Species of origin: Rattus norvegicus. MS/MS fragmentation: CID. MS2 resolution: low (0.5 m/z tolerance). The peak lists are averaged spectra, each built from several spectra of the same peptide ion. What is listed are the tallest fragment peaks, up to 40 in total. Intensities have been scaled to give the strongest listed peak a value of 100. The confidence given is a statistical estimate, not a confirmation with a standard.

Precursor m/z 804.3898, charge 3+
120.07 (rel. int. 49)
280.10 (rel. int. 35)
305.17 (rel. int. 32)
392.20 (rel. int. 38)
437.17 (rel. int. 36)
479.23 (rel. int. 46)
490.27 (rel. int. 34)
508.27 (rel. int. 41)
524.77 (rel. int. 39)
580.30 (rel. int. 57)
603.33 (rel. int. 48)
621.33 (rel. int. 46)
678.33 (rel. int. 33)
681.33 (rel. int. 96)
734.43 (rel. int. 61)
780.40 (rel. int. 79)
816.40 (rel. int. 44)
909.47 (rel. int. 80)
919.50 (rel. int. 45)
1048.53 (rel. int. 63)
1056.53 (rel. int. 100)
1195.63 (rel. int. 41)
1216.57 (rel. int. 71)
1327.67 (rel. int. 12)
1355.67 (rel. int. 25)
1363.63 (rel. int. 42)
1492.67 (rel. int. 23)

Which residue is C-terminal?
Lysine [K].

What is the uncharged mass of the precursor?
With 1.00728 as the proton mass, (m/z − 1.00728) × 3 = 2410.148 Da.

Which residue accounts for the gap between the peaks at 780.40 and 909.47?
Subtraction gives 129.07, which matches the residue mass of glutamate (E) (129.04).

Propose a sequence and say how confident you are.
PVHSSILGQEFC[Carbamidomethyl]FEVTTSSGTK
Est. probability: 99%

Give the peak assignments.
305.17 is y3; 392.20 is y4; 479.23 is y5; 580.30 is y6; 681.33 is y7; 780.40 is y8; 909.47 is y9; 1056.53 is y10; 1216.57 is y11; 1363.63 is y12; 1492.67 is y13; 508.27 is b5; 621.33 is b6; 734.43 is b7; 919.50 is b9; 1048.53 is b10; 524.77 is b10++; 1195.63 is b11; 1355.67 is b12; 678.33 is b12++; 816.40 is b14++; 490.27 is b5-H2O; 603.33 is b6-H2O; 1327.67 is a12; 120.07 is immonium F

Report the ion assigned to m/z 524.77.
Identity of m/z 524.77: b10++ - the first 10 residues (PVHSSILGQE), charge 2+.

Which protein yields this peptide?
Ras/Rap GTPase-activating protein SynGAP (Syngap1, Q9QUH6), residues 208 to 229.

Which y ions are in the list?
y3, y4, y5, y6, y7, y8, y9, y10, y11, y12 and y13.